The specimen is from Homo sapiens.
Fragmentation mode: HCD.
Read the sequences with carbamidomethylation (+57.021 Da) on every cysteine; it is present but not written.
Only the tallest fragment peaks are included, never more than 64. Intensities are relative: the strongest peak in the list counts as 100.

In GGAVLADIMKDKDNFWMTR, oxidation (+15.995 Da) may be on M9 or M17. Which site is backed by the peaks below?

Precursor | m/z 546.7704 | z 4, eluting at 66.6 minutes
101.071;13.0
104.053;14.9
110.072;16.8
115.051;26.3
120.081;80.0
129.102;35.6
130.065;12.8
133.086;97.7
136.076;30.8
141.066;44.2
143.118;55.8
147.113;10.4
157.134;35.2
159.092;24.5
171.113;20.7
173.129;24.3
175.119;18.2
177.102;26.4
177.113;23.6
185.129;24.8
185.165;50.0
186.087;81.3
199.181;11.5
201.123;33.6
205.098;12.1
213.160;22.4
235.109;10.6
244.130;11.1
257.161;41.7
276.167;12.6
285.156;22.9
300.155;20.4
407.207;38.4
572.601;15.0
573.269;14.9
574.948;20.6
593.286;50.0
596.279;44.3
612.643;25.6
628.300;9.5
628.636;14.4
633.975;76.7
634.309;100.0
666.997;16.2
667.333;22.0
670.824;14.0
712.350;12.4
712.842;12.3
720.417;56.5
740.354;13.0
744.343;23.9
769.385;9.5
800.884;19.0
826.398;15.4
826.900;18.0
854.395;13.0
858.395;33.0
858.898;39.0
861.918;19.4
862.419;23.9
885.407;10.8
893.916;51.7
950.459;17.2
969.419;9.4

The ions y3 at 407.207, y4 at 593.286 and y10++ at 670.824 fit M9 and not M17. The site of modification is M9; the peptide is GGAVLADIM[+15.9949]KDKDNFWMTR.

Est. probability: 0.99
Interpreted peaks: 175.119: y1; 276.167: y2; 407.207: y3; 593.286: y4; 740.354: y5; 854.395: y6; 969.419: y7; 670.824: y10++; 744.343: y11++; 800.884: y12++; 858.395: y13++; 572.601: y13+++; 893.916: y14++; 596.279: y14+++; 950.459: y15++; 633.975: y15+++; 666.997: y16+++; 115.051: b2; 186.087: b3; 285.156: b4; 826.398: y13-CH4SO++; 861.918: y14-CH4SO++; 885.407: y14-NH3++; 257.161: a4; 143.118: internal-AV-CO; 157.134: internal-LA-CO; 171.113: internal-AV; 185.129: internal-LA; 185.165: internal-VL-CO; 213.160: internal-VL; 244.130: internal-KD; 300.155: internal-LAD; 104.053: M immonium; 120.081: F immonium; 159.092: W immonium; 634.309: y15+++ isotope; 667.333: y16+++ isotope; 826.900: y13-CH4SO++ isotope; 858.898: y13++ isotope; 862.419: y14-CH4SO++ isotope